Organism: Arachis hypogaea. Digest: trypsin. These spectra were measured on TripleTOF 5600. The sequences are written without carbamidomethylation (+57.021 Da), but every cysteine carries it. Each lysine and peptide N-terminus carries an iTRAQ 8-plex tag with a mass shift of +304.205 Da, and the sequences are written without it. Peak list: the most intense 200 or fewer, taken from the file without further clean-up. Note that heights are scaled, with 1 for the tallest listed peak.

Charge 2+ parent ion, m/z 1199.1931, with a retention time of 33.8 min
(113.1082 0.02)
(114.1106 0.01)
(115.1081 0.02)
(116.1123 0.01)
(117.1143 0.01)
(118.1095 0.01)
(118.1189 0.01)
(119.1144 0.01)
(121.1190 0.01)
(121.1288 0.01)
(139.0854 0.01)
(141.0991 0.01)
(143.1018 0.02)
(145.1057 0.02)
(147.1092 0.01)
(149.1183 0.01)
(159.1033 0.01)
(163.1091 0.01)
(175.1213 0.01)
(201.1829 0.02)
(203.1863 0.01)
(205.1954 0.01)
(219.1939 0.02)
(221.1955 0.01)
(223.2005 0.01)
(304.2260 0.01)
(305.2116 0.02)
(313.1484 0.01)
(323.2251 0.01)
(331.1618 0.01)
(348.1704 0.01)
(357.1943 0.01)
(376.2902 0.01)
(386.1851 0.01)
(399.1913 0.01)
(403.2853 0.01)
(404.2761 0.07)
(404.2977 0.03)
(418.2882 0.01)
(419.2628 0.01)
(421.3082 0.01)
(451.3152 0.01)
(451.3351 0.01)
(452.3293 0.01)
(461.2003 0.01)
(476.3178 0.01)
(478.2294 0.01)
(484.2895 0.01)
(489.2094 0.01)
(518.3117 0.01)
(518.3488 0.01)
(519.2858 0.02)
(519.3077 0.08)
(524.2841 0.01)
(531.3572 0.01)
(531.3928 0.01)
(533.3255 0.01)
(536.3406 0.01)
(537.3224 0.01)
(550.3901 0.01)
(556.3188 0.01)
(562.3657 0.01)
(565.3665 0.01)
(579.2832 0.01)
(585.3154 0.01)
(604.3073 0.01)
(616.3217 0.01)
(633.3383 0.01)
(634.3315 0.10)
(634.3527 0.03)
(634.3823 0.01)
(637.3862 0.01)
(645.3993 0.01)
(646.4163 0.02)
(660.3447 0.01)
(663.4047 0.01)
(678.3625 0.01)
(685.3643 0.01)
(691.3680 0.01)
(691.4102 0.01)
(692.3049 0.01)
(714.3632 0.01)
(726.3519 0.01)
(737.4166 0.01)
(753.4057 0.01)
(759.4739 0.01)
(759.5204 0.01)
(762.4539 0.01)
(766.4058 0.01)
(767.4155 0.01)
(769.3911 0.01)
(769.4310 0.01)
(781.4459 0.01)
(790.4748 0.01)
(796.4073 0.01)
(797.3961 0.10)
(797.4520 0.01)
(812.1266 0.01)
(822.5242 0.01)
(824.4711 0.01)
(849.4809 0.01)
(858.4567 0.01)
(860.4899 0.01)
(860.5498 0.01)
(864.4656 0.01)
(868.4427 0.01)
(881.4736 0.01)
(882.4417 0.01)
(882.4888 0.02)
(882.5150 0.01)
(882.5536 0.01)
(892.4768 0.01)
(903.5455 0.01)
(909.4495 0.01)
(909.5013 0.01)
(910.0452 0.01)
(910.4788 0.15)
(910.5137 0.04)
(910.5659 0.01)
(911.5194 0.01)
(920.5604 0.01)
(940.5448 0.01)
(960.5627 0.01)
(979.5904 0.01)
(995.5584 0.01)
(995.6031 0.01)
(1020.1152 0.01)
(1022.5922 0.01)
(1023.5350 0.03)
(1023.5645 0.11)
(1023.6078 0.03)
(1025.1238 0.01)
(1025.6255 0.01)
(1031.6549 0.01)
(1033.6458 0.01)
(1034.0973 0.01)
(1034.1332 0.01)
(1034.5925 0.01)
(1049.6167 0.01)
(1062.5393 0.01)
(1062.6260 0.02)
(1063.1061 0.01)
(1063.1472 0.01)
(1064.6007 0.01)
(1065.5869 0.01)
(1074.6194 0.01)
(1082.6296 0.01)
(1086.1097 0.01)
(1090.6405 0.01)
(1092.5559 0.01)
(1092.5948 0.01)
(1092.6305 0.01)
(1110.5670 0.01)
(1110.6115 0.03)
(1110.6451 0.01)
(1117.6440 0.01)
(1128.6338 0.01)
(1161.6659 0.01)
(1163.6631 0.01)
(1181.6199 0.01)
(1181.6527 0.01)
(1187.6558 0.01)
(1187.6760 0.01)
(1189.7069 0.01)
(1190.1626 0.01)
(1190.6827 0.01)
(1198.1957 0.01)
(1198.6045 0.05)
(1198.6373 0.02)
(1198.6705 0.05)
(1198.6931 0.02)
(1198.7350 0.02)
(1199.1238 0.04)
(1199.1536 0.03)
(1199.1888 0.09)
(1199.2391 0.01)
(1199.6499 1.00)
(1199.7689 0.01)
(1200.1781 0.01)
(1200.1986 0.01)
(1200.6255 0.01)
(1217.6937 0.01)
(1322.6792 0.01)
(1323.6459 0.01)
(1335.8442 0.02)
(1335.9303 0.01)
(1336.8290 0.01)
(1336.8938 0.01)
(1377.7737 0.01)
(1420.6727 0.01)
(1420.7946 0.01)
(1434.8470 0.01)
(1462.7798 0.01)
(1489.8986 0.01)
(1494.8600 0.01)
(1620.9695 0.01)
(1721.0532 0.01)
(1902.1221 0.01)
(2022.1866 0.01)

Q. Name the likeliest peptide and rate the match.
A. VETGVLKPGMVVTFGPTG - high, 99%

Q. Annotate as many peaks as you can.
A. [(1199.1888, "precursor²⁺"), (404.2761, "b1"), (1335.8442, "b7"), (882.4888, "y15²⁺"), (305.2116, "cleaved tag"), (115.1081, "reporter"), (113.1082, "reporter"), (1062.6260, "b15²⁺"), (119.1144, "reporter"), (118.1095, "reporter"), (1062.5393, "y11"), (117.1143, "reporter"), (114.1106, "reporter"), (960.5627, "b13²⁺"), (376.2902, "a1"), (121.1190, "reporter"), (116.1123, "reporter"), (1902.1221, "b13-H2O"), (533.3255, "b2"), (903.5455, "b6"), (790.4748, "b5"), (910.0452, "b12²⁺"), (118.1189, "reporter"), (1190.6827, "precursor-NH3²⁺"), (1161.6659, "b17²⁺"), (1620.9695, "b10"), (478.2294, "y5"), (1025.1238, "b14-H2O²⁺"), (1190.1626, "precursor-H2O²⁺"), (579.2832, "y6"), (634.3823, "b3"), (313.1484, "y4-H2O"), (1034.0973, "b14²⁺"), (1025.6255, "b14-H2O²⁺ M+1"), (1034.5925, "b14²⁺ M+1"), (331.1618, "y4"), (660.3447, "y7-H2O"), (1489.8986, "b9")]

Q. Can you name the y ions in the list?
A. y4, y5, y6, y11 and y15.